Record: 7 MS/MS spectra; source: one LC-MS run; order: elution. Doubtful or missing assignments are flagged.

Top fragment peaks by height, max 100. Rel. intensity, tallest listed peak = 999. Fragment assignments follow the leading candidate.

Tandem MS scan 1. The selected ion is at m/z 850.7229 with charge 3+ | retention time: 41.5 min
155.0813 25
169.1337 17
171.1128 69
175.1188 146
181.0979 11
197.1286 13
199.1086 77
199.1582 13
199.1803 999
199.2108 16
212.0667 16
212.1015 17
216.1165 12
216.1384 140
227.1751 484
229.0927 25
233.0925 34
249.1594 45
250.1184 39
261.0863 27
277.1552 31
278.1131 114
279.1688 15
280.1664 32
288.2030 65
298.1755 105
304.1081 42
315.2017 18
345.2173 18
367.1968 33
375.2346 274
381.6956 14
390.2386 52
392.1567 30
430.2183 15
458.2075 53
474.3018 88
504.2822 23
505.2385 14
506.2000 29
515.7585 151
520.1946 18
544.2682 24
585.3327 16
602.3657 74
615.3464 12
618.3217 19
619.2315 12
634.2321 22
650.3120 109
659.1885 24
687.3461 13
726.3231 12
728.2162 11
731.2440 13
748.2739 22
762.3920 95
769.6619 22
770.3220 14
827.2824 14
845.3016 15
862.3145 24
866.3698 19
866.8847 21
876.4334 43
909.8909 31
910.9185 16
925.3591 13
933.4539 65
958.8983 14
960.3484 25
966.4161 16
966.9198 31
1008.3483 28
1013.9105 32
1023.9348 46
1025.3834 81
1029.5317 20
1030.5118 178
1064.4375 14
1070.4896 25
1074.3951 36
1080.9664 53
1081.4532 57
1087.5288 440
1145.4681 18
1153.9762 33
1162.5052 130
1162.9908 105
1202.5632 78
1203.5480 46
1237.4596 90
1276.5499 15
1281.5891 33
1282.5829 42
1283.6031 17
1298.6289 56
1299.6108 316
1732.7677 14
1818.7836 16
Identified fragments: -
Candidate: unassigned

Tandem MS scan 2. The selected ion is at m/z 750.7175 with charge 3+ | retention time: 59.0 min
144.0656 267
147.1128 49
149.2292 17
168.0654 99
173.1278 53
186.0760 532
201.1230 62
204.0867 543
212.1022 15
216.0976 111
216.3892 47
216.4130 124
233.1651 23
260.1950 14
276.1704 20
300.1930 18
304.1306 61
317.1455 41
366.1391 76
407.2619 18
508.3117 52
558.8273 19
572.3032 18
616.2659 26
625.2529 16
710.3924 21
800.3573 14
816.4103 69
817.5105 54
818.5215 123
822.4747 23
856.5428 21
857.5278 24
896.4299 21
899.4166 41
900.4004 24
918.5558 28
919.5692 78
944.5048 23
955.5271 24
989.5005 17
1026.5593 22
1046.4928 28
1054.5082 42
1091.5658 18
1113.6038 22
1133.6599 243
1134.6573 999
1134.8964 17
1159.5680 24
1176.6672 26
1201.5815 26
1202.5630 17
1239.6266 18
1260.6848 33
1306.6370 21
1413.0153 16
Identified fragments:
- 147.1128: y1
- 260.1950: y2
- 816.4103: y7
- 944.5048: y8
- 1091.5658: y9
- 616.2659: b5
- 800.3573: b7
- 899.4166: b8
- 1046.4928: b9
- 1159.5680: b10
- 1306.6370: b11
Candidate: [+57.0215]-RSDAEPSVFLFKPSDEQLK - very low; alternatively RSDAE[+57.0215]PSVFLFKPSDEQLK - very low
The peaks do not settle the modification site.

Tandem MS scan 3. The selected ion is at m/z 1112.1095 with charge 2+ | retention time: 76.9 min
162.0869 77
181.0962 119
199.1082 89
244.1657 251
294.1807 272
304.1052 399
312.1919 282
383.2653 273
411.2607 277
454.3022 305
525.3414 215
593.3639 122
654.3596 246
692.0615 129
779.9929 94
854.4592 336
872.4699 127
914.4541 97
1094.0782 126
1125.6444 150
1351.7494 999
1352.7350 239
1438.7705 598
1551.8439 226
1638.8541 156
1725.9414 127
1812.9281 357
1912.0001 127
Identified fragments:
- 244.1657: y2
- 454.3022: y4
- 525.3414: y5
- 1125.6444: y11
- 1351.7494: y13
- 1438.7705: y14
- 1551.8439: y15
- 1725.9414: y17
- 1812.9281: y18
- 1912.0001: y19
- 199.1082: b2
- 312.1919: b3
- 411.2607: b4
- 872.4699: b9
- 181.0962: b2-H2O
- 294.1807: b3-H2O
- 854.4592: b9-H2O
- 383.2653: a4
Candidate: PTLVSSSLSPEGTLTVEAPLPK - very high
Formula: C99H167N23O34
Precursor error: -0.1 ppm
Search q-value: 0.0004

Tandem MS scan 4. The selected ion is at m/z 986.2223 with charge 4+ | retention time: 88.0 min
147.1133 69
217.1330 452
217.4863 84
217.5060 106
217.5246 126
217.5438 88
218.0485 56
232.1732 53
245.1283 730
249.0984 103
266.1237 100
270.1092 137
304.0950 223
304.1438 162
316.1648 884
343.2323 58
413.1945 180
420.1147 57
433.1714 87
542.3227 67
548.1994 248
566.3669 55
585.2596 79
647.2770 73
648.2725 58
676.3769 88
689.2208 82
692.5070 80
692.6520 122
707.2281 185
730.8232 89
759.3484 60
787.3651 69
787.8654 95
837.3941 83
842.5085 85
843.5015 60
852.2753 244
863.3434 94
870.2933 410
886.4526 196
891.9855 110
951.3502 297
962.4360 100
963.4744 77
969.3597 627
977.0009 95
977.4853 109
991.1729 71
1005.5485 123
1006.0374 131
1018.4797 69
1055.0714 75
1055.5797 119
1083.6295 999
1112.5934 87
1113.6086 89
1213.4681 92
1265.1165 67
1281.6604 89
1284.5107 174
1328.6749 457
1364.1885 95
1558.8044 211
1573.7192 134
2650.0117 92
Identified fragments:
- 147.1133: y1
- 343.2323: y3
- 842.5085: y7
- 1083.6295: y10
- 542.3227: y10 2+
- 891.9855: y17 2+
- 1005.5485: y19 2+
- 1055.0714: y20 2+
- 1112.5934: y21 2+
- 1328.6749: y25 2+
- 1364.1885: y26 2+
- 991.1729: y28 3+
- 420.1147: b4
- 707.2281: b7
- 870.2933: b8
- 969.3597: b9
- 1213.4681: b11
- 1284.5107: b12
- 689.2208: b7-H2O
- 852.2753: b8-H2O
- 951.3502: b9-H2O
- 217.1330: internal PF-CO
- 245.1283: internal PF
- 266.1237: internal GAH
- 270.1092: internal PGD
- 316.1648: internal PFA
- 433.1714: internal PGDY
- 548.1994: internal PGDYD
- 1055.5797: y20 2+ 13C
Candidate: DGSC[+57.0215]SAEYVPFAPGDYDVNITYGGAHIPGSPFRVPVK isolated at M+2 - high
Formula: C178H259N45O55S
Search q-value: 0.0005

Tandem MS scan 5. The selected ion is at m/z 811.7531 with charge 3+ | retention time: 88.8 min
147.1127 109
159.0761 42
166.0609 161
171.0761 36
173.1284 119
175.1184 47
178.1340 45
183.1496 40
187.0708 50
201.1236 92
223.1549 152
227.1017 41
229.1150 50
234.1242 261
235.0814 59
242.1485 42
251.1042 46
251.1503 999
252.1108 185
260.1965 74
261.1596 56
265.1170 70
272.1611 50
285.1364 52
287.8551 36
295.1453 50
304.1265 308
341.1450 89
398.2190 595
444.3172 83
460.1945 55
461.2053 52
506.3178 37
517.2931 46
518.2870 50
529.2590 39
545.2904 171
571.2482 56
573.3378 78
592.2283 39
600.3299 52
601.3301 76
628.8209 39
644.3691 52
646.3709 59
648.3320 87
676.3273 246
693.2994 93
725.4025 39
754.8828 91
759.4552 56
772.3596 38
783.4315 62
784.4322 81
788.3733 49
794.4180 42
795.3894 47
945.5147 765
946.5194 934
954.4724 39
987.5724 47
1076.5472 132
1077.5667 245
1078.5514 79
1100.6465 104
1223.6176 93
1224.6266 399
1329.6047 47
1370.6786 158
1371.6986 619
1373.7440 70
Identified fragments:
- 147.1127: y1
- 260.1965: y2
- 444.3172: y4
- 646.3709: y6
- 759.4552: y7
- 987.5724: y9
- 1100.6465: y10
- 1373.7440: y12
- 252.1108: b2
- 788.3733: b13 2+
- 235.0814: b2-NH3
Candidate: NHNEEVVTHC[+57.0215]IIEVLSN[+0.9840]ALLK - moderate

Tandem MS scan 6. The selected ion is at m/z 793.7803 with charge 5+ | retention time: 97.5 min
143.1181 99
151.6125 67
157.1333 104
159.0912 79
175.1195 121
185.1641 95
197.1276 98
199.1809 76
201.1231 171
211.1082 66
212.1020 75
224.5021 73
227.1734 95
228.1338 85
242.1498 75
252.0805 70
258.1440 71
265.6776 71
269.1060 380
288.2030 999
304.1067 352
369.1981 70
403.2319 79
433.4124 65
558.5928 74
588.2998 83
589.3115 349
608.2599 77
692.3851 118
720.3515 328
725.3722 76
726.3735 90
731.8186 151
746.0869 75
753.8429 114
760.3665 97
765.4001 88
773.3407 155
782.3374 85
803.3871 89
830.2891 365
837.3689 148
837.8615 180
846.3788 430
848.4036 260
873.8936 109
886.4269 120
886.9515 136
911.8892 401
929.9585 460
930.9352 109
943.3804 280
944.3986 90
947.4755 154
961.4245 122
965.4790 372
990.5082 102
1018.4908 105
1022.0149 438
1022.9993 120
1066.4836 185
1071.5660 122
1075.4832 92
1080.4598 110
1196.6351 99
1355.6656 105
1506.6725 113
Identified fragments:
- 175.1195: y1
- 288.2030: y2
- 403.2319: y3
- 589.3115: y4
- 720.3515: y5
- 848.4036: y6
- 947.4755: y7
- 886.4269: y14 2+
- 929.9585: y15 2+
- 965.4790: y16 2+
- 1022.0149: y17 2+
- 1071.5660: y18 2+
- 269.1060: b2
- 943.3804: b8
- 1080.4598: b9
- 731.8186: b13 2+
- 782.3374: b14 2+
- 846.3788: b15 2+
- 911.8892: b16 2+
- 608.2599: b16 3+
- 961.4245: b17 2+
- 773.3407: b14-H2O 2+
- 837.3689: b15-H2O 2+
- 837.8615: b15-NH3 2+
- 197.1276: internal PV
- 228.1338: internal VQ
- 242.1498: internal GLA
- 258.1440: internal SGL
- 159.0912: Imm-W
Candidate: MHC[+57.0215]SGLAWHPDVATQMVLASEDDRLPVVQMWDLR isolated at M+1 - very high
Formula: C172H267N49O51S4
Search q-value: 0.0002

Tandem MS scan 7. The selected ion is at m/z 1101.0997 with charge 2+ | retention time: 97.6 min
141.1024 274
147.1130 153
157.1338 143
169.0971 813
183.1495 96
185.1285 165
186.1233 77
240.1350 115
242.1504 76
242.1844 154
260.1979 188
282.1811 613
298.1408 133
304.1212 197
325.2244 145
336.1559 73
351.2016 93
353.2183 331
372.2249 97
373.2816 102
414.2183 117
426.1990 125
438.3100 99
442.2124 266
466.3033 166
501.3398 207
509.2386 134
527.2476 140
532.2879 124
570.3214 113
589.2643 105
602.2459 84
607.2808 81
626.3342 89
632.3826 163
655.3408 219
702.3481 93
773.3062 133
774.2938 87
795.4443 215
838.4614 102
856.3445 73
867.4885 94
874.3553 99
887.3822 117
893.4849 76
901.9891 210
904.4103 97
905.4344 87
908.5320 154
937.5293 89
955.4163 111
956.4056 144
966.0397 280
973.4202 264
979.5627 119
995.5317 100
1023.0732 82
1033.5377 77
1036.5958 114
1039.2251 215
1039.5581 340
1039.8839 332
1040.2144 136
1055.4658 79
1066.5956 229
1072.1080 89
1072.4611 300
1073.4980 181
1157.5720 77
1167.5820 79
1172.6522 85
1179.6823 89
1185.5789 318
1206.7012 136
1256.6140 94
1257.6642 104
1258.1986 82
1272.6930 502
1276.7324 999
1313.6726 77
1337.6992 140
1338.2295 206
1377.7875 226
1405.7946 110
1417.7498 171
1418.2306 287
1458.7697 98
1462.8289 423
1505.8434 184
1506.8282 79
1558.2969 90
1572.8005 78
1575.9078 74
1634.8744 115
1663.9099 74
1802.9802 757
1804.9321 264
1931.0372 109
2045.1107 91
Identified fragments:
- 147.1130: y1
- 260.1979: y2
- 838.4614: y8
- 937.5293: y9
- 1036.5958: y10
- 1206.7012: y12
- 1405.7946: y15
- 1462.8289: y16
- 1575.9078: y17
- 336.1559: b3
- 242.1844: y2-H2O
- 607.2808: b6-H2O
- 905.4344: b10-H2O
Candidate: TYATTSIGGAAGLVVSAYSVALK isolated at M+1 - high
Formula: C99H162N24O32
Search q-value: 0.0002

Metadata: Species of origin: Bos taurus. Sample conditions: material: anterior pituitary; treatment: high plane of nutrition; time: 21 weeks of age. Digestion enzyme: trypsin. MS2 spectra: HCD, acquired on Q Exactive HF.